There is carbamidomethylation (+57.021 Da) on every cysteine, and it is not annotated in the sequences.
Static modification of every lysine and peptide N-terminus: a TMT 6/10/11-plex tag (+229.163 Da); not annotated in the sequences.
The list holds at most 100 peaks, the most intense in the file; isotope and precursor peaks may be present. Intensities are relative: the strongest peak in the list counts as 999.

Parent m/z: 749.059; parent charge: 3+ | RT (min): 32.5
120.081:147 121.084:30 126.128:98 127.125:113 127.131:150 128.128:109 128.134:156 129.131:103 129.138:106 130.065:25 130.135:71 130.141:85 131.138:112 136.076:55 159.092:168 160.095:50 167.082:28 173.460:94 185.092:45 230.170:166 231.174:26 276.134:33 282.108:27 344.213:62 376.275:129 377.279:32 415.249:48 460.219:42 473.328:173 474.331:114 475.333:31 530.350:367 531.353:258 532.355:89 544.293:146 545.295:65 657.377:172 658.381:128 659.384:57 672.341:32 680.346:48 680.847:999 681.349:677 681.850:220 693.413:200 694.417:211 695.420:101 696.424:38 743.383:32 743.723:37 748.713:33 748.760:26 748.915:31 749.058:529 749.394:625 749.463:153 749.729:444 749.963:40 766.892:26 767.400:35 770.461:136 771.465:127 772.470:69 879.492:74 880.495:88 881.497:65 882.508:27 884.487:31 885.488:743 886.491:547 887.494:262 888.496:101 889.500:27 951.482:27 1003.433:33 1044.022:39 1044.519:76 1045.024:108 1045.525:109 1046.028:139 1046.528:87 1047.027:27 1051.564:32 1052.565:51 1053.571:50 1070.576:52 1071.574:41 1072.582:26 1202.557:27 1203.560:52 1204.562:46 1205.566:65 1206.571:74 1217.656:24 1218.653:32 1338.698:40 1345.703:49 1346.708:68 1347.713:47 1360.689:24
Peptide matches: no confident match

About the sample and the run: In terms of species, the sample is from Homo sapiens. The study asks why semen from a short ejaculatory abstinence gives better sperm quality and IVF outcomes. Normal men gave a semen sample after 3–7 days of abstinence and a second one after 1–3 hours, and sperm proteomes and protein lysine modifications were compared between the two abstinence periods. Sample conditions: material: sperm from semen; clinical group: normal. The sample was digested using trypsin. MS instrument: Orbitrap Fusion | fragmentation: HCD.